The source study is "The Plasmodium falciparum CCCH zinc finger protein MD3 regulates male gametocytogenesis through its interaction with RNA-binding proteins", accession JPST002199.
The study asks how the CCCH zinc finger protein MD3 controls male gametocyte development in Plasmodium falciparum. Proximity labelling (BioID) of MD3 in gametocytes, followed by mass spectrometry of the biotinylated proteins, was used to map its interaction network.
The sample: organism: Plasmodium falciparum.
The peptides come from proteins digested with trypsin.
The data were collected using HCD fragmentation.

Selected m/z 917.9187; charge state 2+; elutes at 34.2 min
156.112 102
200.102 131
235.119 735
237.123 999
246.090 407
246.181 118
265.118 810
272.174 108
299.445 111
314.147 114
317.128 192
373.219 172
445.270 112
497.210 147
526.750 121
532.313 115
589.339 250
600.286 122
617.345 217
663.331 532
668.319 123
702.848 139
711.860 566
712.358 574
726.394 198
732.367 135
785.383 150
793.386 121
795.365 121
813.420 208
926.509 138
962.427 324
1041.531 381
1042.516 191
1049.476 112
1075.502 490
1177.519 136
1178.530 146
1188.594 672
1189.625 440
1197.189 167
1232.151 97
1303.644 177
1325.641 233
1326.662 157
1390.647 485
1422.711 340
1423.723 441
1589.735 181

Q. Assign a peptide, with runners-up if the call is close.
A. MNAQSDIIDDDMLTPR
Probability: 0.99

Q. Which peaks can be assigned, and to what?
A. 246.09: b2 | 272.17: y2 | 314.15: int(NAQ) | 317.13: b3 | 373.22: y3 | 617.35: y5 | 732.37: y6 | 795.37: y14^2+ | 962.43: y8 | 1075.50: y9 | 1188.59: y10 | 1303.64: y11 | 1390.65: y12 | 1589.74: y14

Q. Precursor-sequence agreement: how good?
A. The theoretical value, m/z 917.9191, yields a relative error of -0.5 ppm.

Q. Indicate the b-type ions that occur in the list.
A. b2 and b3.